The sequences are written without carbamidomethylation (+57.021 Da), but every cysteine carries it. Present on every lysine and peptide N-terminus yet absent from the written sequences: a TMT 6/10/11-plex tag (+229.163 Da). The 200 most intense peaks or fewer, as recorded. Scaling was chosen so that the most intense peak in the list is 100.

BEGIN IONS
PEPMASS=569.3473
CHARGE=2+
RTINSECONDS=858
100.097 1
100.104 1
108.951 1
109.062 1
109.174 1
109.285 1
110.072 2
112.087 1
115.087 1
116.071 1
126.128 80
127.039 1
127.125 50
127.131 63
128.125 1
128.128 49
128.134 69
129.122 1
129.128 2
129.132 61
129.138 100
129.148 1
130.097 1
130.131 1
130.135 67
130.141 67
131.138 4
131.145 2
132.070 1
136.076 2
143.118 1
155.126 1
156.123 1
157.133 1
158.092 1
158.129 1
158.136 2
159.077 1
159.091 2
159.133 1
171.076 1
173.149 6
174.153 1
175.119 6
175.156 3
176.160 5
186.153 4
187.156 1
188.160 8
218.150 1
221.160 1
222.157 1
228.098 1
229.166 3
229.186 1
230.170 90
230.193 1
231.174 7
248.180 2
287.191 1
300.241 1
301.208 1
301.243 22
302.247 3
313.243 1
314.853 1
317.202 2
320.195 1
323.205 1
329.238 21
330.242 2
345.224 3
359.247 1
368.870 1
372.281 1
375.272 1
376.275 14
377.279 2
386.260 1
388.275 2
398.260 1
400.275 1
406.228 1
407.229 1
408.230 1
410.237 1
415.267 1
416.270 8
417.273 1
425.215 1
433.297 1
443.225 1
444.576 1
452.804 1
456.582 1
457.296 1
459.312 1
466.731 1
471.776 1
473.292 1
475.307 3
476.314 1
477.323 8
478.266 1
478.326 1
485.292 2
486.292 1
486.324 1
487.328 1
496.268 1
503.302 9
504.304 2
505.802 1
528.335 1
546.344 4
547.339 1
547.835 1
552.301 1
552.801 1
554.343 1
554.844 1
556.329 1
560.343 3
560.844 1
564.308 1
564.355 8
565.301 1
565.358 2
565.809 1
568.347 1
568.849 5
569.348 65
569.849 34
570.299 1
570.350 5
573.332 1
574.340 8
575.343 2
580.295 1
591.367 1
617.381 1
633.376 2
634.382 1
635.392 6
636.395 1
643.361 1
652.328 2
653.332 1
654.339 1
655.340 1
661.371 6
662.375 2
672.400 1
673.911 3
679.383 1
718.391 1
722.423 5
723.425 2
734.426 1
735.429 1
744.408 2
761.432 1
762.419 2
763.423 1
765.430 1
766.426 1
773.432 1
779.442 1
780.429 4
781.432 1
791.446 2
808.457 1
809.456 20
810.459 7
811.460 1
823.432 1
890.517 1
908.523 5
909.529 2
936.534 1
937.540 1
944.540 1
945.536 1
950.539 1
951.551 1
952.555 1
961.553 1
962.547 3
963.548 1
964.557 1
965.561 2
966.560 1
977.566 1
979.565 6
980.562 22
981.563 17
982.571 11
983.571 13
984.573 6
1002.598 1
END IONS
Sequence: VSSASTK
ID confidence: 0.70
Also possible: other (prob. 0.30)
Matched peaks:
* 126.128 = reporter ion
* 127.125 = reporter ion
* 127.131 = reporter ion
* 128.125 = reporter ion
* 128.128 = reporter ion
* 128.134 = reporter ion
* 129.128 = reporter ion
* 129.132 = reporter ion
* 129.138 = reporter ion
* 130.131 = reporter ion
* 130.135 = reporter ion
* 130.141 = reporter ion
* 131.138 = reporter ion
* 131.145 = reporter ion
* 159.077 = internal-SA
* 230.170 = cleaved tag
* 231.174 = cleaved tag iso1
* 301.243 = a1
* 302.247 = a1 iso1
* 329.238 = b1
* 330.242 = b1 iso1
* 359.247 = y1-NH3
* 376.275 = y1
* 377.279 = y1 iso1
* 388.275 = a2
* 398.260 = b2-H2O
* 416.270 = b2
* 417.273 = b2 iso1
* 459.312 = y2-H2O
* 475.307 = a3
* 476.314 = a3 iso1
* 477.323 = y2
* 478.326 = y2 iso1
* 485.292 = b3-H2O
* 486.292 = b3-H2O iso1
* 503.302 = b3
* 504.304 = b3 iso1
* 546.344 = y3-H2O
* 556.329 = b4-H2O
* 560.343 = parent-H2O(2+)
* 560.844 = parent-H2O(2+) iso1
* 564.355 = y3
* 565.358 = y3 iso1
* 569.348 = parent(2+)
* 569.849 = parent(2+) iso1
* 570.350 = parent(2+) iso2
* 574.340 = b4
* 575.343 = b4 iso1
* 617.381 = y4-H2O
* 633.376 = a5
* 634.382 = a5 iso1
* 635.392 = y4
* 636.395 = y4 iso1
* 643.361 = b5-H2O
* 661.371 = b5
* 662.375 = b5 iso1
* 722.423 = y5
* 723.425 = y5 iso1
* 734.426 = a6
* 735.429 = a6 iso1
* 744.408 = b6-H2O
* 762.419 = b6
* 763.423 = b6 iso1
* 791.446 = y6-H2O
* 809.456 = y6
* 810.459 = y6 iso1
* 811.460 = y6 iso2

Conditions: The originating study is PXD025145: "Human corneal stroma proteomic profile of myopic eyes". The specimen is from Homo sapiens. Conditions of this sample: run type: fraction series; material: corneal stroma tissue (surgical lenticule); clinical group: myopia; tmt channels: low myopia (3 pools) and high myopia (3 pools); fraction: fraction 8. Protein cleavage by trypsin. The measurements used Q Exactive as the mass spectrometer and HCD for fragmentation.